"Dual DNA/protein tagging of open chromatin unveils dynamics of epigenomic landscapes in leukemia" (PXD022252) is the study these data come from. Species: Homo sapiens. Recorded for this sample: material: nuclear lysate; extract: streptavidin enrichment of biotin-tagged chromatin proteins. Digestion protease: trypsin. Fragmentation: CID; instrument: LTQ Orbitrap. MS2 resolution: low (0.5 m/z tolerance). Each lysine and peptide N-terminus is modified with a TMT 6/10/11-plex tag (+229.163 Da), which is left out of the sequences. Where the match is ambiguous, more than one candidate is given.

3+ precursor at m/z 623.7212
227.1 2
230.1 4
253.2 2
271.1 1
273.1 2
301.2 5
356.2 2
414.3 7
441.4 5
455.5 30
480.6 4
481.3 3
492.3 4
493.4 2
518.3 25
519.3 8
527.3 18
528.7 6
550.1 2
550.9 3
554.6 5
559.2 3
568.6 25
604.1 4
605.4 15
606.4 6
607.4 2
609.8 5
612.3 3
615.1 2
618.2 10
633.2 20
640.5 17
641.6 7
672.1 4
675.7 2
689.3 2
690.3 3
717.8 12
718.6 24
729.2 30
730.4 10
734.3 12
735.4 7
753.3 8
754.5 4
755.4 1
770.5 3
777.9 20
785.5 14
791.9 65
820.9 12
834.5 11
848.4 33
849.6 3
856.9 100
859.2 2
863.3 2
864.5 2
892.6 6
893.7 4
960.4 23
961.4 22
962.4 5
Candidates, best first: {"ALLILRPEELGFLR": 0.99}
Modifications: only the fixed ones
Chemical formula: C85[13C]4H150N21[15N]O21
Precursor error: -1.7 ppm
Intensity explained: 47%
Backbone bonds with an ion: 12 of 13
From protein: ATP-dependent RNA helicase DDX18 (DDX18, Q9NVP1)
Organism: Homo sapiens
Measured neutral mass: 1868.142 Da
Order taken from the database: L5-R6
Explained peaks: y4+ 492.3, y5+ 605.4, y6+ 734.3, y7+ 863.3, y8+ 960.4, y11++ 672.1, y13++ 785.5, b1+ 301.2, b2+ 414.3, b3+ 527.3, b4+ 640.5, b6++ 455.5, b8++ 568.6, b9++ 633.2, b11++ 717.8, b12++ 791.9, b13++ 848.4, b6-NH3+ 892.6, y4+ 13C 493.4, y5+ 13C 606.4, b4+ 13C 641.6, b6-NH3+ 13C 893.7